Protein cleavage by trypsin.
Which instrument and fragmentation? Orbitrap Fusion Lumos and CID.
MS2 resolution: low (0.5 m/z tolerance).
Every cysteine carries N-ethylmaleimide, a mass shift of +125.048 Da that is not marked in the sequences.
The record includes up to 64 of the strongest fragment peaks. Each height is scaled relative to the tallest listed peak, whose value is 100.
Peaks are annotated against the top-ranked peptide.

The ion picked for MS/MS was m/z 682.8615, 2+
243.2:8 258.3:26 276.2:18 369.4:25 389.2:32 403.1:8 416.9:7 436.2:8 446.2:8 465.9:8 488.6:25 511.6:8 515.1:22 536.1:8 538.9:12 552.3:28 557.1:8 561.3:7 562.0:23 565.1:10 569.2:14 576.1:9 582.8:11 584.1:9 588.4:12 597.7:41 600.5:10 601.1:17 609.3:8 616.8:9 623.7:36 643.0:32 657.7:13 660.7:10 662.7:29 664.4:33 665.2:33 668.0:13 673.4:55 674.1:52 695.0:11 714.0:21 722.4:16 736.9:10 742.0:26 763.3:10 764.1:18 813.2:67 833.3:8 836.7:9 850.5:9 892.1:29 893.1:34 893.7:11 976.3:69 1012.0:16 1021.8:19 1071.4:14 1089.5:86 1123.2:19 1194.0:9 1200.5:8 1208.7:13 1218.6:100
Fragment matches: y2 = 276.2, y3 = 389.2, b5 = 515.1, y4 = 552.3, y10++ = 561.3, b6 = 643.0, prec-H2O++ = 673.4, y6 = 722.4, b8 = 813.2, y7-NH3 = 833.3, y7 = 850.5, b9 = 976.3, b10-H2O = 1071.4, b10 = 1089.5, b11-H2O = 1200.5, y11 = 1208.7, b11 = 1218.6
Sequence: RSAAEQVAYLEK, 99%
Modified residues: none
Chemical formula: C59H97N17O20
Calculated mass: 1363.7096 Da
Intensity explained: 42%
Bonds covered: 8 of 11